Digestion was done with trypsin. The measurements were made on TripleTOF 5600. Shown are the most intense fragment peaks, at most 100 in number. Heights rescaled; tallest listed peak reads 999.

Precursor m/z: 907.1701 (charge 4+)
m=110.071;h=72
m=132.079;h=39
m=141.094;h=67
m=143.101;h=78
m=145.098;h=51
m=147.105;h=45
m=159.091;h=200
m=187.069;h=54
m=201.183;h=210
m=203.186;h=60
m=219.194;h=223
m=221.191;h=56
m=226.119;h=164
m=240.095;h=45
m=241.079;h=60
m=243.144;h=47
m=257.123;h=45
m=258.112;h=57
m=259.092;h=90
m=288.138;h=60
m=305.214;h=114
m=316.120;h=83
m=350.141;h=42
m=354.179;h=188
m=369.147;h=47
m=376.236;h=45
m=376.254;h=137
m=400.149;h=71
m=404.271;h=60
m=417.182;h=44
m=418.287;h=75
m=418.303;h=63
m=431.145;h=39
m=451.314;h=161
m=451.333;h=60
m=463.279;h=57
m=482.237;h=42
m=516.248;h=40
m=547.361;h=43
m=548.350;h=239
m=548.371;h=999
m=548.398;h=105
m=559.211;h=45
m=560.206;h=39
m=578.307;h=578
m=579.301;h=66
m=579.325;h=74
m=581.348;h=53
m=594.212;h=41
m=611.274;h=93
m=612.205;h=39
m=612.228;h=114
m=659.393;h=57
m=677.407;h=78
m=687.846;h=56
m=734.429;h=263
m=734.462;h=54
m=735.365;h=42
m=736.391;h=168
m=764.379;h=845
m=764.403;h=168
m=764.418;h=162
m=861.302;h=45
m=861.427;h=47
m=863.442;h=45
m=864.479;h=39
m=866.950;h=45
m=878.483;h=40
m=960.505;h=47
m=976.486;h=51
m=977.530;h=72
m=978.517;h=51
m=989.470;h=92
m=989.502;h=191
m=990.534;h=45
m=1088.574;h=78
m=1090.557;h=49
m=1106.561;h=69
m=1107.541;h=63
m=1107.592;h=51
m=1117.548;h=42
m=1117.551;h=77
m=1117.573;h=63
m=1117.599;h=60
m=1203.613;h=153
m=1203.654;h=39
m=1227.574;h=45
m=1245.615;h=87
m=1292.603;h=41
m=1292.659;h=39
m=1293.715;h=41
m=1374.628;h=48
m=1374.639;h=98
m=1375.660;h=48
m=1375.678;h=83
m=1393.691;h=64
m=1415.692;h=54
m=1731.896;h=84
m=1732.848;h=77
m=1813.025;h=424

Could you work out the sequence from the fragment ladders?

The precursor has m/z 907.1701 and charge 4+, which gives a neutral mass of 3624.651 Da.

y ions read from the C-terminal end; the starting point is water plus a proton (19.018):
y1 451.314: +432.296 = K(+304.21)
y2 548.371: +97.057 = P
y3 677.407: +129.036 = E
y4 734.429: +57.022 = G
y6 977.530: +243.101 = perhaps D + Q, or E + N, or G + W (order unknown)
y7 1106.561: +129.031 = E
y8 1292.659: +186.098 = W
y9 1393.691: +101.032 = T
What remains between the final y ion and the whole peptide (MH+)? 2231.97 = an unresolved gap

b series read N-terminus first; origin at a proton (1.007):
b1 376.254: +375.247 = A with the terminal +304.21
b2 463.279: +87.025 = S
b3 578.307: +115.028 = D
b4 764.379: +186.072 = W
b5 861.427: +97.048 = P
b6 989.502: +128.075 = Q
b7 1117.551: +128.049 = Q
b8 1245.615: +128.064 = Q
b9 1374.639: +129.024 = E

Across the two ladders, b 1374.639 to the complement of y 1393.691: 858.34 = an unresolved gap

Partial sequence: [iTRAQ8plex]-ASDWPQQQE[858.34 Da]TWE[243.101 Da]GEPK[iTRAQ8plex].

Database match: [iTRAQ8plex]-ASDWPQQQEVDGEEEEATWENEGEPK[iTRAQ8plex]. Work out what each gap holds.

Gap 858.34 -> VDGEEEEA (858.324)
Gap 243.101 -> NE (243.086)
Its calculated mass is 3624.659 Da, and the precursor gives 3624.651.

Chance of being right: 0.99
Fragment annotation:
  159.091 imm(W)
  187.069 internal-GE
  226.119 internal-PQ
  241.079 internal-EE-H2O
  257.123 internal-QQ
  259.092 internal-EE
  305.214 cleaved tag
  354.179 internal-PQQ
  376.254 b1
  451.314 y1
  463.279 b2
  482.237 internal-PQQQ
  548.371 y2
  559.211 internal-WENE
  578.307 b3
  611.274 internal-PQQQE
  659.393 y3-H2O
  677.407 y3
  734.429 y4
  736.391 a4
  764.379 b4
  861.427 b5
  960.505 y6-NH3
  977.530 y6
  989.502 b6
  1088.574 y7-H2O
  1106.561 y7
  1117.551 b7
  1245.615 b8
  1292.659 y8
  1374.628 y21-NH3++
  1374.639 b9
  1375.678 y9-H2O
  1393.691 y9